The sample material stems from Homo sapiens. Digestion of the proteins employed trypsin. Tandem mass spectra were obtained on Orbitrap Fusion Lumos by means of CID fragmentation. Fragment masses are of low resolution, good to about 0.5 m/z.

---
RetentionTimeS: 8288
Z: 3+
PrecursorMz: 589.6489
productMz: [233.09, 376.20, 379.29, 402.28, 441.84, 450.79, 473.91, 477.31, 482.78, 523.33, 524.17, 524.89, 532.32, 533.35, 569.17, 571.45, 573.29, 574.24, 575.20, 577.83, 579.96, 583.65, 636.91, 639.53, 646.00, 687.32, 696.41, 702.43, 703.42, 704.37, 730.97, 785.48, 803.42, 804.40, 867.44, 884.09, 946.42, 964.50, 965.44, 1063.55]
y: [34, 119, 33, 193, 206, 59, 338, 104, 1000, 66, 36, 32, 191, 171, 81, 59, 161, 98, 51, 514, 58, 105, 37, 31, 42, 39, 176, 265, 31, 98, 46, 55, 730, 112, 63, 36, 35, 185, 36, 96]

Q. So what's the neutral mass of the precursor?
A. Using (m/z − 1.00728) × 3, the mass is 1765.925 Da.

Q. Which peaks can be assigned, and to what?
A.
mz,ion
376.20,y3
477.31,y4
704.37,y6
867.44,y7
964.50,y8
482.78,y8 2+
571.45,b3
702.43,b4
803.42,b5
402.28,b5 2+
450.79,b6 2+
1063.55,b7
532.32,b7 2+
646.00,b9 2+
696.41,b10 2+
573.29,y5-H2O
473.91,y8-H2O 2+
785.48,b5-H2O
441.84,b6-H2O 2+
523.33,b7-H2O 2+
579.96,b8-H2O 2+
636.91,b9-H2O 2+
730.97,b11-H2O 2+
583.65,precursor-H2O 3+
703.42,b4 isotope
804.40,b5 isotope
965.44,y8 isotope

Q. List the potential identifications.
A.
1. [+229.1629]-LDLMTPYLNTSNR (0.99)

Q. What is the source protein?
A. Protein arginine N-methyltransferase 9 (PRMT9, Q6P2P2), residues 759 to 771.

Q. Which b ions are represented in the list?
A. b3, b4, b5, b6, b7, b9 and b10.